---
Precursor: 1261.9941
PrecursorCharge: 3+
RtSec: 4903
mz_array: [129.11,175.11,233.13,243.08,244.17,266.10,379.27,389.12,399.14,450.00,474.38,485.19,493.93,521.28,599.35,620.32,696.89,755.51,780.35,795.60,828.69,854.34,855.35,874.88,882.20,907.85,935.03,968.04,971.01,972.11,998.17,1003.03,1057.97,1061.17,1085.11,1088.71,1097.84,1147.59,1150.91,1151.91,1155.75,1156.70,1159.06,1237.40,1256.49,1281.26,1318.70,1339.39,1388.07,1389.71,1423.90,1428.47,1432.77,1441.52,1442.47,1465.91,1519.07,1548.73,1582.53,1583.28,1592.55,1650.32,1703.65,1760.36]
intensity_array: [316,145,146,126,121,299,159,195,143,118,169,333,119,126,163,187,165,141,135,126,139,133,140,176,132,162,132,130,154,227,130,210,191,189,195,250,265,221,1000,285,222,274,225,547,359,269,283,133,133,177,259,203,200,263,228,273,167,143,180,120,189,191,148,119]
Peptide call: HQIAAVGLFLGDGDSVKVTQLDEELGHVGLAQPGSPK selected as M+1
Est. probability: 0.80
Lower-ranked matches: HQIAAVGLFLGDGDSVKVTQ(deam)LDEELGHVGLAQPGSPK 0.05
What each peak is for the first candidate:
- 485.19: y5
- 243.08: y5++
- 399.14: y8++
- 854.34: y9
- 1147.59: y12
- 1389.71: y14
- 1281.26: y25++
- 1423.90: y28++
- 1582.53: y31++
- 266.10: b2
- 379.27: b3
- 521.28: b5
- 620.32: b6
- 1318.70: b25++
- 1650.32: b32++
- 129.11: y1-H2O
- 780.35: y8-NH3

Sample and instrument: Cleaved with trypsin. Recorded with HCD fragmentation (instrument: Orbitrap Fusion). Fragments were measured at unit resolution, so match them within 0.5 m/z.